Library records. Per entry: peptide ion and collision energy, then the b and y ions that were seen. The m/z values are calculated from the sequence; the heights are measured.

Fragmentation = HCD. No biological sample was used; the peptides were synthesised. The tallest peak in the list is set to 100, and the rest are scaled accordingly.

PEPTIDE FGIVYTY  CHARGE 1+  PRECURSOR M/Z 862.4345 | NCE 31
182.08 / 4 "y1"
205.10 / 16 "b2"
283.13 / 28 "y2"
318.18 / 100 "b3"
417.25 / 17 "b4"
446.19 / 8 "y3"
681.36 / 4 "b6"

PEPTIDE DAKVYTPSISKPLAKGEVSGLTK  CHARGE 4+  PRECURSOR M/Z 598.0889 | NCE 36
147.11 / 32 "y1"
187.07 / 15 "b2"
248.16 / 44 "y2"
315.17 / 24 "b3"
339.68 / 4 "b6++"
361.24 / 5 "y3"
388.20 / 2 "b7++"
400.57 / 6 "y12+++"
414.23 / 55 "b4"
418.27 / 11 "y4"
431.72 / 2 "b8++"
443.27 / 2 "y13+++"
459.77 / 12 "y9++"
472.28 / 2 "y14+++"
495.28 / 12 "y10++"
505.30 / 28 "y5"
509.98 / 4 "y15+++"
538.99 / 3 "y16+++"
551.83 / 18 "y11++"
571.34 / 67 "y17+++"
577.30 / 26 "b5"
600.35 / 100 "y12++"
604.37 / 24 "y6"
605.02 / 12 "y18+++"
659.37 / 3 "y19+++"
664.40 / 14 "y13++"
678.35 / 33 "b6"
692.40 / 2 "y20+++"
707.92 / 29 "y14++"
733.41 / 7 "y7"
735.09 / 1 "y21+++"
764.46 / 16 "y15++"
775.40 / 1 "b7"
790.43 / 43 "y8"
807.97 / 23 "y16++"
856.50 / 38 "y17++"
862.43 / 7 "b8"
907.03 / 7 "y18++"
918.53 / 10 "y9"
975.51 / 2 "b9"
988.56 / 2 "y19++"
989.56 / 12 "y10"
1062.55 / 1 "b10"
1102.65 / 3 "y11"
1199.70 / 17 "y12"

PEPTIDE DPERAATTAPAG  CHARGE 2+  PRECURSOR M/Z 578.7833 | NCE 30
244.13 / 100 "y3"
315.17 / 7 "y4"
421.70 / 3 "b8++"
457.22 / 7 "b9++"
505.75 / 4 "b10++"
569.27 / 1 "b5"
640.30 / 3 "b6"
741.35 / 3 "b7"
842.40 / 9 "b8"
913.44 / 84 "b9"

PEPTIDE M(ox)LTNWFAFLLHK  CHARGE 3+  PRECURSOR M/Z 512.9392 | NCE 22
147.11 / 7 "y1"
261.13 / 22 "b2"
284.17 / 9 "y2"
329.21 / 15 "y5++"
362.17 / 2 "b3"
364.73 / 19 "y6++"
397.26 / 11 "y3"
438.26 / 15 "y7++"
476.22 / 5 "b4"
510.34 / 18 "y4"
531.30 / 9 "y8++"
588.32 / 15 "y9++"
638.85 / 100 "y10++"
657.41 / 44 "y5"
662.30 / 33 "b5"
695.39 / 23 "y11++"
728.45 / 71 "y6"
809.37 / 6 "b6"
875.51 / 12 "y7"
880.40 / 7 "b7"
1061.59 / 4 "y8"

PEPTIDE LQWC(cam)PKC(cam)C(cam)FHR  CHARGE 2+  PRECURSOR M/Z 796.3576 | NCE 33
175.12 / 22 "y1"
242.15 / 62 "b2"
312.18 / 4 "y2"
428.23 / 15 "b3"
459.25 / 4 "y3"
502.73 / 20 "y7++"
582.75 / 16 "y8++"
588.26 / 5 "b4"
619.28 / 5 "y4"
675.79 / 18 "y9++"
779.31 / 17 "y5"
907.40 / 4 "y6"
1004.46 / 100 "y7"
1164.49 / 30 "y8"
1350.57 / 30 "y9"

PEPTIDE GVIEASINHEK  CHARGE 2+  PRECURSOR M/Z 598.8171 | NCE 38
147.11 / 6 "y1"
157.10 / 42 "b2"
270.18 / 29 "b3"
276.16 / 13 "y2"
364.19 / 4 "y6++"
399.22 / 6 "b4"
399.71 / 5 "y7++"
413.21 / 74 "y3"
527.26 / 62 "y4"
640.34 / 20 "y5"
727.37 / 57 "y6"
798.41 / 100 "y7"
927.45 / 86 "y8"
1040.54 / 24 "y9"

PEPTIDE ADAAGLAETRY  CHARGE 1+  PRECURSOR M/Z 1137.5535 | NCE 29
258.11 / 1 "b3"
338.18 / 2 "y2"
386.17 / 4 "b5"
439.23 / 25 "y3"
499.25 / 6 "b6"
568.27 / 1 "y4"
570.29 / 4 "b7"
639.31 / 2 "y5"
699.33 / 2 "b8"
752.39 / 1 "y6"
809.42 / 2 "y7"
880.45 / 2 "y8"
951.49 / 100 "y9"
956.48 / 7 "b10"

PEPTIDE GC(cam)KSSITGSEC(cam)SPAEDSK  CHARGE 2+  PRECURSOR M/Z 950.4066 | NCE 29
147.11 / 9 "y1"
218.06 / 22 "b2"
234.14 / 50 "y2"
346.15 / 16 "b3"
349.17 / 32 "y3"
433.19 / 27 "b4"
478.21 / 19 "y4"
520.22 / 22 "b5"
549.25 / 7 "y5"
633.30 / 41 "b6"
646.30 / 85 "y6"
733.34 / 29 "y7"
734.35 / 29 "b7"
791.37 / 11 "b8"
841.88 / 32 "y16++"
893.37 / 25 "y8"
1022.41 / 23 "y9"
1109.44 / 21 "y10"
1166.46 / 74 "y11"
1167.48 / 40 "b11"
1254.51 / 12 "b12"
1267.51 / 100 "y12"
1380.59 / 27 "y13"
1467.63 / 28 "y14"
1554.66 / 47 "y15"
1666.67 / 19 "b16"

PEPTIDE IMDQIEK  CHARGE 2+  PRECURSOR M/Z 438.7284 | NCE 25
147.11 / 4 "y1"
245.13 / 11 "b2"
276.16 / 7 "y2"
360.16 / 1 "b3"
382.19 / 2 "y6++"
389.24 / 6 "y3"
488.22 / 4 "b4"
517.30 / 8 "y4"
632.33 / 94 "y5"
763.37 / 100 "y6"

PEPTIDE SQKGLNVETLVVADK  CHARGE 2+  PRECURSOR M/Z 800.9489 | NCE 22
216.10 / 33 "b2"
262.14 / 11 "y2"
333.18 / 22 "y3"
344.19 / 11 "b3"
432.25 / 22 "y4"
514.30 / 22 "b5"
693.40 / 100 "y13++"
727.41 / 11 "b7"
874.49 / 22 "y8"
973.56 / 11 "y9"
1087.60 / 33 "y10"
1169.65 / 22 "b11"
1257.70 / 56 "y12"
1268.72 / 11 "b12"

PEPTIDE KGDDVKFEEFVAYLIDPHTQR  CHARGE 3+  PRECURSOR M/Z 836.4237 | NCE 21
319.67 / 27 "y5++"
638.34 / 55 "y5"
647.82 / 18 "b11++"
683.34 / 18 "b12++"
753.36 / 45 "y6"
764.87 / 36 "b13++"
821.41 / 64 "b14++"
866.45 / 45 "y7"
877.95 / 36 "b15++"
935.47 / 55 "b16++"
979.53 / 27 "y8"
1142.60 / 100 "y9"
1213.63 / 9 "y10"

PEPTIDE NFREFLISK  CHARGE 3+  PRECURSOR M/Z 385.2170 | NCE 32
147.11 / 36 "y1"
174.12 / 3 "y3++"
230.66 / 2 "y4++"
234.14 / 100 "y2"
347.23 / 50 "y3"
418.22 / 4 "b3"
446.77 / 4 "y7++"
460.31 / 15 "y4"
520.30 / 5 "y8++"
547.26 / 9 "b4"
694.33 / 13 "b5"
807.41 / 4 "b6"

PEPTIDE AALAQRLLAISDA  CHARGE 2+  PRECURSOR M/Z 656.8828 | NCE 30
143.08 / 6 "b2"
205.08 / 29 "y2"
256.17 / 19 "b3"
292.11 / 53 "y3"
327.20 / 10 "b4"
362.73 / 5 "b7++"
405.20 / 11 "y4"
419.27 / 16 "b8++"
454.79 / 27 "b9++"
476.24 / 10 "y5"
611.36 / 8 "b6"
724.45 / 15 "b7"
837.53 / 53 "b8"
908.57 / 100 "b9"
986.56 / 8 "y9"
1021.65 / 66 "b10"
1057.60 / 12 "y10"
1108.68 / 13 "b11"